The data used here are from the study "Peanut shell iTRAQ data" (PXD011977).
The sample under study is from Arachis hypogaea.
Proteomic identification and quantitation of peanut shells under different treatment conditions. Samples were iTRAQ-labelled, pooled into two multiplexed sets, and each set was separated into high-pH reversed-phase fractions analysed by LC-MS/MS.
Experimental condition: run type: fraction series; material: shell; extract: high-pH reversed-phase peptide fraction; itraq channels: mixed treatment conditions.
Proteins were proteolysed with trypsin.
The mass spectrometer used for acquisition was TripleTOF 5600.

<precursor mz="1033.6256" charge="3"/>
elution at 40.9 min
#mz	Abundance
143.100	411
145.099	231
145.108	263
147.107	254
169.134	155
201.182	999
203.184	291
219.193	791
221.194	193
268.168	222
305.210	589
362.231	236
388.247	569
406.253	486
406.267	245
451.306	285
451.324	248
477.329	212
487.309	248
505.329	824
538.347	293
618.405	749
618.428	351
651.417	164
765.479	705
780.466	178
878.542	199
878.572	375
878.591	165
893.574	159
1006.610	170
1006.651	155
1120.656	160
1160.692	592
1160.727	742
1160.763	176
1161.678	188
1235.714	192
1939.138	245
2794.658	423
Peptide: (itraq8)-TVLFLQNDGTLK(itraq8)PVAIELSK(itraq8) (near certain)
Chemical formula: C121[13C]21H240N33[15N]3O39
Monoisotopic mass: 3097.8519 Da
Precursor mass error: +1.0 ppm
Intensity explained: 46%
Cleavages seen: 13 of 19
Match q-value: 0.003
Precursor neutral mass: 3097.855 Da
Order not fixed by the main ion series: G9-K12, P13-A15, E17-L18
Peak annotations:
451.324	y1
538.347	y2
780.466	y4
893.574	y5
1160.727	y8
406.267	b1
505.329	b2
618.405	b3
765.479	b4
878.572	b5
1006.610	b6
1120.656	b7
1235.714	b8
1939.138	b12
487.309	b2-H2O
477.329	a2
268.168	int. PVA
305.210	cleaved tag